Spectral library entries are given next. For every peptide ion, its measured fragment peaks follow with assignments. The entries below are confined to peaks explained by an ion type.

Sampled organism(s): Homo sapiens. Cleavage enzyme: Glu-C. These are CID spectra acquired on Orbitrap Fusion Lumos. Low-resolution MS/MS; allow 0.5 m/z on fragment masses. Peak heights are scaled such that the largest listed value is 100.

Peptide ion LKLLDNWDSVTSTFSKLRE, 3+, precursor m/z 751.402
	242.31|3% "b2"
	355.46|4% "b3"
	417.44|2% "y3"
	468.41|2% "b4"
	583.44|10% "b5"
	628.04|4% "y11²⁺"
	632.47|6% "y5"
	633.53|3% "y5 iso1"
	643.56|2% "b11²⁺"
	685.50|2% "y12²⁺"
	714.14|12% "y18³⁺"
	778.73|4% "y13²⁺"
	779.55|6% "y6"
	780.55|3% "y6 iso1"
	835.75|31% "y14²⁺"
	880.62|4% "y7"
	881.68|2% "y7 iso1"
	884.11|2% "y15-H2O²⁺"
	893.21|26% "y15²⁺"
	949.82|34% "y16²⁺"
	967.62|7% "y8"
	968.65|3% "y8 iso1"
	998.72|3% "b8"
	999.68|1% "b8 iso1"
	1006.36|100% "y17²⁺"
	1068.69|5% "y9"
	1184.79|2% "b10"
	1185.70|2% "b10 iso1"
	1254.88|2% "y11"
Confidence in the match: 0.99

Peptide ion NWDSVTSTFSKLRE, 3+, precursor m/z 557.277
	273.19|12% "a2 or y4²⁺"
	283.18|3% "b2-H2O"
	284.17|4% "b2-NH3"
	301.20|13% "b2"
	416.17|2% "b3"
	484.48|2% "y8²⁺"
	534.95|13% "y9²⁺"
	584.56|5% "y10²⁺"
	585.26|2% "b5-NH3"
	628.08|13% "y11²⁺"
	685.63|100% "y12²⁺"
Confidence in the match: 0.99